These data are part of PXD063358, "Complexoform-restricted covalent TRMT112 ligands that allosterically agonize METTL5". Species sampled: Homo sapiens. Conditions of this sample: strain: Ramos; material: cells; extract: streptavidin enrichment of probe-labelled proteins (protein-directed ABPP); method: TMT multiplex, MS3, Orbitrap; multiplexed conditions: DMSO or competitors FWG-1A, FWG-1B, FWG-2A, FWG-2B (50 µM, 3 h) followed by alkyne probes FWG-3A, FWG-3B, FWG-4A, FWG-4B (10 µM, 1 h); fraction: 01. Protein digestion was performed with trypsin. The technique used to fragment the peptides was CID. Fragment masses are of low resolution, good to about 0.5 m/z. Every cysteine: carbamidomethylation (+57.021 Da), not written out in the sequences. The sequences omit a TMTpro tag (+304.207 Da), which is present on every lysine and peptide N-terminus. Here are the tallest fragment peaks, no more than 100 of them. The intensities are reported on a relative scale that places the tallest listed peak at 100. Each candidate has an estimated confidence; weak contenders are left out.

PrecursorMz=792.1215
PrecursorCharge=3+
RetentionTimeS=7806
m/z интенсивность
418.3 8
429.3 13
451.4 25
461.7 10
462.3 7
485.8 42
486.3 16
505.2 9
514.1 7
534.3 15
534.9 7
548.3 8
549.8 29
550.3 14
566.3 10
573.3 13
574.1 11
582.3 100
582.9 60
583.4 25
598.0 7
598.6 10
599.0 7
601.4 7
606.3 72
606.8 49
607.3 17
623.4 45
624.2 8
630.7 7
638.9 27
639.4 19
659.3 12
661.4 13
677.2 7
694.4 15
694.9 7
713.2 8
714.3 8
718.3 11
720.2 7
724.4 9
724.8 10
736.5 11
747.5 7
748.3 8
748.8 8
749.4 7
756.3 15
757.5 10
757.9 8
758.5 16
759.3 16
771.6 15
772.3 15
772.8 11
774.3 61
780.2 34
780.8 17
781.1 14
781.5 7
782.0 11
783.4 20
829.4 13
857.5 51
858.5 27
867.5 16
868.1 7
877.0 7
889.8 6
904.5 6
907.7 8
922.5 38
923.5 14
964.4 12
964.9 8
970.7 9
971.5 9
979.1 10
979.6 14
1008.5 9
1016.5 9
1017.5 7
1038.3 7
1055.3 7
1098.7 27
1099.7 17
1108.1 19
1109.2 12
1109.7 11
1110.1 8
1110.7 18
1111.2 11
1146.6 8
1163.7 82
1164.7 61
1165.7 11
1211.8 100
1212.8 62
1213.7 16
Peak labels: 451.4 = y1 +K, 566.3 = y2 +D, 623.4 = y3 +G, 724.4 = y4 +T, 922.5 = y6 +PT, 979.6 = y7 +G, 1163.7 = y9 +PS, 582.3 = y9^2+, 638.9 = y10^2+ +L, 979.1 = y15^2+, 418.3 = b1 +L, 857.5 = b4 +YLY, 970.7 = b5 +L, 485.8 = b5^2+, 1098.7 = b6 +Q, 1211.8 = b7 +L, 548.3 = y2-H2O, 904.5 = y6-H2O, 1146.6 = y9-NH3, 606.3 = y3-NH3 or b7^2+, 858.5 = b4 M+1, 923.5 = y6 M+1, 1099.7 = b6 M+1, 1164.7 = y9 M+1, 1212.8 = b7 M+1
Candidate peptides:
#1 LYLYLQLPSGPTTGDK, near certain, 99%
Modified residues: only the fixed ones
Theoretical neutral mass: 2373.3441 Da
Explained intensity: 46%
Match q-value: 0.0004